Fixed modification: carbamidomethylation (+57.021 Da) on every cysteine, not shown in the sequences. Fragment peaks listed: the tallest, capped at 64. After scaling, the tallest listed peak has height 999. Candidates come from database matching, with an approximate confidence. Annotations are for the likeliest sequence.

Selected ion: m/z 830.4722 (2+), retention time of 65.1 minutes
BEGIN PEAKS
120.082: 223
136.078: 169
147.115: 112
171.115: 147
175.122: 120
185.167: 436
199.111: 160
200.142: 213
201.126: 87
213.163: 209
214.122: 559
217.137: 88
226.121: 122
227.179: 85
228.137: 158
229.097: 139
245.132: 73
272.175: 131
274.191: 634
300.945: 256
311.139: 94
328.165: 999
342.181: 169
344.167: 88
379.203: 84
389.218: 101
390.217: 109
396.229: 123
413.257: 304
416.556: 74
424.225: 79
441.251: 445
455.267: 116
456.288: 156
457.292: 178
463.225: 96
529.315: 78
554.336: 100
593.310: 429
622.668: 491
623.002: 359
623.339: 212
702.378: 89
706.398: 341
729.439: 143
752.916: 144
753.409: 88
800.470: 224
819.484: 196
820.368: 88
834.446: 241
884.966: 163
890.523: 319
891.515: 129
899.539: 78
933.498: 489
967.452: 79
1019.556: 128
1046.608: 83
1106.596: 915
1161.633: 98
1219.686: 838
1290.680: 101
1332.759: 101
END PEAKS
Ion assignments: 120.082 = imm(F), 171.115 = internal LG, 175.122 = y1, 200.142 = internal NI-CO, 201.126 = internal IS, 214.122 = b2, 227.179 = internal II, 228.137 = internal NI, 229.097 = internal NN, 274.191 = y2, 311.139 = b3-NH3, 328.165 = b3, 342.181 = internal NNI, 389.218 = y3, 413.257 = a4, 424.225 = b4-NH3, 441.251 = b4, 455.267 = internal NNII, 554.336 = b5, 593.310 = y5, 706.398 = y6, 819.484 = y7, 890.523 = y8, 1019.556 = y9, 1106.596 = y10, 1219.686 = y11, 1332.759 = y12
Putative peptide: VNNIISEAILGFDVR (prob. 0.99)
PTMs: none
Formula: C74H122N20O23
Monoisotopic mass: 1658.8992 Da
Error: +18.5 ppm
Explained intensity: 57%
Cleavages seen: 12 of 14
Protein: Enolase (eno, A0AAW9JYH5)
Organism: Carnobacterium maltaromaticum
Precursor neutral mass: 1658.930 Da
Order taken from the database: V1-N2, G11-F12

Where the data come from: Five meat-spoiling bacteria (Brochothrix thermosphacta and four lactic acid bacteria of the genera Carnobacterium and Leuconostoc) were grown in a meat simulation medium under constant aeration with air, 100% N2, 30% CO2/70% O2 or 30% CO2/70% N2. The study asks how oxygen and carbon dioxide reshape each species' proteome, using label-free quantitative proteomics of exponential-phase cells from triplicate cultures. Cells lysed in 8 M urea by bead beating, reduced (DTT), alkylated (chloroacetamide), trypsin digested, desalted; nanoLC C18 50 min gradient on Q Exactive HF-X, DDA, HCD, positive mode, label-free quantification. The sample: material: bacterial cells; medium: meat simulation medium; time: exponential growth phase. The peptides result from digestion with trypsin. Spectra from Q Exactive HF-X, fragmentation method HCD.